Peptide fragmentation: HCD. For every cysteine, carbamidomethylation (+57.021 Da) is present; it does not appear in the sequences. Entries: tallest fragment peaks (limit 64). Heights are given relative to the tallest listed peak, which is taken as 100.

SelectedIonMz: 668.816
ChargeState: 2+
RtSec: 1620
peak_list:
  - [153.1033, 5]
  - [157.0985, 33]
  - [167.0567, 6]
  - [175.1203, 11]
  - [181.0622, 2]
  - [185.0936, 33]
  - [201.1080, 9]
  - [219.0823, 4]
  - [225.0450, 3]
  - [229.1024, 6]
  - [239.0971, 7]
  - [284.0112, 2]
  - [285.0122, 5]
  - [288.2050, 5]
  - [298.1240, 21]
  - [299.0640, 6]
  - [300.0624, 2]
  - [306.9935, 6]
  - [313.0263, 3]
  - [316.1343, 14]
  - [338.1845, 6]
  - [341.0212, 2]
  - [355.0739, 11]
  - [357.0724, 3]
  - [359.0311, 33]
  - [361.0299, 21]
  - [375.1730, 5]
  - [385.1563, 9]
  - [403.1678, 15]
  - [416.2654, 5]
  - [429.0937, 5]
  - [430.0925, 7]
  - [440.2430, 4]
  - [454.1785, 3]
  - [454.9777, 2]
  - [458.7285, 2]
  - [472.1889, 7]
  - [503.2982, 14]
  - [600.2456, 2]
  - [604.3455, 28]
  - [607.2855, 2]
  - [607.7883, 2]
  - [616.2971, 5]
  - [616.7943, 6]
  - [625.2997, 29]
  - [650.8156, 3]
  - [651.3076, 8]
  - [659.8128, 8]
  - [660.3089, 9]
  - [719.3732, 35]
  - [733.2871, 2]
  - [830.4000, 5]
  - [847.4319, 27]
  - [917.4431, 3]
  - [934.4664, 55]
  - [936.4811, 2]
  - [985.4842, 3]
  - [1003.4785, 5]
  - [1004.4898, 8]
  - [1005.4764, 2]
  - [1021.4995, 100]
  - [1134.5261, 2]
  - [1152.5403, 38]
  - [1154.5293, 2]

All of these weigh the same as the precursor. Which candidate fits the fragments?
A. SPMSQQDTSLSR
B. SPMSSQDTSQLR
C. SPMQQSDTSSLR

B, SPMSSQDTSQLR. The b and y ion matches total 8 for A, 15 for B and 7 for C.

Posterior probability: 0.99
Assignments: 157.10 -> a2; 175.12 -> y1; 185.09 -> b2; 201.11 -> PM-CO internal; 219.08 -> MS internal; 229.10 -> PM internal; 288.21 -> y2; 298.12 -> b3-H2O; 316.13 -> b3; 375.17 -> a4; 385.16 -> b4-H2O; 403.17 -> b4; 416.27 -> y3; 458.73 -> y8-H2O²⁺; 472.19 -> b5-H2O; 503.30 -> y4; 600.25 -> b6-H2O; 604.35 -> y5; 616.30 -> y11-H2O²⁺; 616.79 -> y11-H2O²⁺ 13C; 625.30 -> y11²⁺; 659.81 -> precursor-H2O²⁺; 660.31 -> precursor-NH3²⁺; 719.37 -> y6; 733.29 -> b7; 830.40 -> y7-NH3; 847.43 -> y7; 917.44 -> y8-NH3; 934.47 -> y8; 1003.48 -> y9-H2O; 1021.50 -> y9; 1134.53 -> y10-H2O; 1152.54 -> y10